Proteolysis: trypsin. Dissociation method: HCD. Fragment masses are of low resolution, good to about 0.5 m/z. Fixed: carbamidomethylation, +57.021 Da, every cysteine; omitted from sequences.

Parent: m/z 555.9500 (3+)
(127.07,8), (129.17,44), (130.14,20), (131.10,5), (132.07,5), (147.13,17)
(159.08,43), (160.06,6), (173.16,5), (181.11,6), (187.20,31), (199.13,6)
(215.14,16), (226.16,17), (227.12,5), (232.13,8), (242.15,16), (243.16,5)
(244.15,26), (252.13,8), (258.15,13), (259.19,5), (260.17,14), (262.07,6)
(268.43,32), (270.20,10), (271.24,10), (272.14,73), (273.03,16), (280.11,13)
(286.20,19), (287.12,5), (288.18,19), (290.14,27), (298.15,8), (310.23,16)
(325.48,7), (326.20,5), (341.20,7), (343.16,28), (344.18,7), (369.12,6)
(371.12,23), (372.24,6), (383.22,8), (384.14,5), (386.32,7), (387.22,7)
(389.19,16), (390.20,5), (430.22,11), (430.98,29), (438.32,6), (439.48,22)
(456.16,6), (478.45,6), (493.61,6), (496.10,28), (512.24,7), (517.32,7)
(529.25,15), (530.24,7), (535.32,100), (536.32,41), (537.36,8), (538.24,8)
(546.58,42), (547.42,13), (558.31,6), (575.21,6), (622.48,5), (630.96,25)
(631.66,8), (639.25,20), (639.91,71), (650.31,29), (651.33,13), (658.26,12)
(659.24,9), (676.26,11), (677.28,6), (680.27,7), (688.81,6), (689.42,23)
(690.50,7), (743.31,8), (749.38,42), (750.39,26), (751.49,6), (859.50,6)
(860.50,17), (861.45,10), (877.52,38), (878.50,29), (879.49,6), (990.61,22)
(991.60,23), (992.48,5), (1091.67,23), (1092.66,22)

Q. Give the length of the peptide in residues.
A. It has 13 residues.

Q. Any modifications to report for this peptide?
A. Negative.

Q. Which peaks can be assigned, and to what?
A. 129.17: y1-H2O, 147.13: y1, 159.08: immonium W, 262.07: a2, 268.43: y4 2+, 272.14: b2-H2O, 290.14: b2, 310.23: y2, 371.12: b3-H2O, 372.24: b3-H2O isotope, 389.19: b3, 390.20: b3 isotope, 438.32: y3, 439.48: y7 2+, 496.10: y8 2+, 517.32: y4-H2O, 535.32: y4, 536.32: y4 isotope, 546.58: y9 2+, 575.21: b4, 639.25: y10 2+, 650.31: y5, 651.33: y5 isotope, 658.26: b5-H2O, 676.26: b5, 677.28: b5 isotope, 749.38: y6, 750.39: y6 isotope, 859.50: y7-H2O, 860.50: y7-NH3, 861.45: y7-NH3 isotope, 877.52: y7, 990.61: y8, 1091.67: y9

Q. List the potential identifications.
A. ECVWTLQVDPKYK
Est. probability: 0.99

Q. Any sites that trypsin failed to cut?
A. n = 1; after K11.

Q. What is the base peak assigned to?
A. Peak m/z 535.32 -> y4: the last 4 residues (PKYK), charge 1+.

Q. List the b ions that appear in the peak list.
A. b2, b3, b4 and b5.